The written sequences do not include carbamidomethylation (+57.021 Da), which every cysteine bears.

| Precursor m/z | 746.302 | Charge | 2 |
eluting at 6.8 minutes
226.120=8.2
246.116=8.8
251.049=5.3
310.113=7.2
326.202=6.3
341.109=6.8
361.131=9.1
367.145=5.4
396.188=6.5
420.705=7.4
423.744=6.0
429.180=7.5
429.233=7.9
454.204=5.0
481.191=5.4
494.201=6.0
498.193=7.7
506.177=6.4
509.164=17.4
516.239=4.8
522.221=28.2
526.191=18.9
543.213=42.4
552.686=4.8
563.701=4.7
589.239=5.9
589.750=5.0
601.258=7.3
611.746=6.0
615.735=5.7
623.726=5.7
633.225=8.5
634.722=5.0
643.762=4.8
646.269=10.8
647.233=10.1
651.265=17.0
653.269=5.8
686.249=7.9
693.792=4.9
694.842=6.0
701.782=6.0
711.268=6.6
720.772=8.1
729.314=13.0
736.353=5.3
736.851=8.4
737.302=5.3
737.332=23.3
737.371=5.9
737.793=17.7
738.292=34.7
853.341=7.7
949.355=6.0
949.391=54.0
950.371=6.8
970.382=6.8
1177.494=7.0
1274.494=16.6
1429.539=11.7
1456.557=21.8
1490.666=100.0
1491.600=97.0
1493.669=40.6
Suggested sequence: AENNNPNSEMEDK
Match confidence: 0.99
Modifications: none
Calculated mass: 1490.5944 Da
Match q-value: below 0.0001
Species: Saccharomyces cerevisiae
Stretches of unproven order: A1-E2, P6-N7, M10-K13
Explained peaks:
226.120=8.2 n/a
246.116=8.8 n/a
251.049=5.3 n/a
310.113=7.2 n/a
326.202=6.3 n/a
341.109=6.8 n/a
361.131=9.1 n/a
367.145=5.4 n/a
396.188=6.5 n/a
420.705=7.4 n/a
423.744=6.0 n/a
429.180=7.5 b4
429.233=7.9 n/a
454.204=5.0 n/a
481.191=5.4 n/a
494.201=6.0 n/a
498.193=7.7 n/a
506.177=6.4 n/a
509.164=17.4 n/a
516.239=4.8 n/a
522.221=28.2 y4
526.191=18.9 b5-NH3
543.213=42.4 b5
552.686=4.8 n/a
563.701=4.7 n/a
589.239=5.9 y10²⁺
589.750=5.0 n/a
601.258=7.3 n/a
611.746=6.0 n/a
615.735=5.7 n/a
623.726=5.7 n/a
633.225=8.5 n/a
634.722=5.0 n/a
643.762=4.8 n/a
646.269=10.8 y11²⁺
647.233=10.1 n/a
651.265=17.0 y5
653.269=5.8 n/a
686.249=7.9 n/a
693.792=4.9 n/a
694.842=6.0 n/a
701.782=6.0 y12-H2O²⁺
711.268=6.6 n/a
720.772=8.1 n/a
729.314=13.0 n/a
736.353=5.3 n/a
736.851=8.4 n/a
737.302=5.3 prec-H2O²⁺
737.332=23.3 n/a
737.371=5.9 n/a
737.793=17.7 prec-NH3²⁺
738.292=34.7 y6
853.341=7.7 n/a
949.355=6.0 n/a
949.391=54.0 y8
950.371=6.8 n/a
970.382=6.8 b9
1177.494=7.0 y10
1274.494=16.6 y11-NH3
1429.539=11.7 n/a
1456.557=21.8 n/a
1490.666=100.0 n/a
1491.600=97.0 prec
1493.669=40.6 n/a

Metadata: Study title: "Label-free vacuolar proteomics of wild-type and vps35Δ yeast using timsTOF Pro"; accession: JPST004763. Sample species: Saccharomyces cerevisiae. Isolated vacuoles digested with the iST kit; label-free DDA-PASEF on a timsTOF Pro; searched against UniProt yeast with PEAKS Studio X at 1% FDR. Experimental condition: strain: BY4741; material: isolated vacuoles; genotype: vps35 deletion; time: stationary phase. The protease here was trypsin. Instrument = timsTOF Pro.